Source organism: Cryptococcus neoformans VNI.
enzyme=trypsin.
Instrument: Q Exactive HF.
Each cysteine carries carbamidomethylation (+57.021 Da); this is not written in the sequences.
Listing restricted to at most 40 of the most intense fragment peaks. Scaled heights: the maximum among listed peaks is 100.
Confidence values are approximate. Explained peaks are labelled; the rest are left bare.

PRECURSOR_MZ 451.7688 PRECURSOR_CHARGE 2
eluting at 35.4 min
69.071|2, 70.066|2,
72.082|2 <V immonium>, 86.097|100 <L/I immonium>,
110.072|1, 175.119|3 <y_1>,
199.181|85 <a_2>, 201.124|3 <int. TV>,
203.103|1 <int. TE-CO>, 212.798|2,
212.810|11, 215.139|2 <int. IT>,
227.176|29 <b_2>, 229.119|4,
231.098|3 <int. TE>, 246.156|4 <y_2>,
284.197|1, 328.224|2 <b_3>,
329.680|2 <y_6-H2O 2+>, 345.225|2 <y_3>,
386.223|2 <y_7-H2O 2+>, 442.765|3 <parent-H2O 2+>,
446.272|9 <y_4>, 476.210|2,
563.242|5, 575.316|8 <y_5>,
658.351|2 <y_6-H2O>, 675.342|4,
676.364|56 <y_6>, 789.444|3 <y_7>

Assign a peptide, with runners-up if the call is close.
IITETVAR 99%

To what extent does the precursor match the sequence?
That is an error of -0.3 ppm, since the calculated m/z is 451.7689.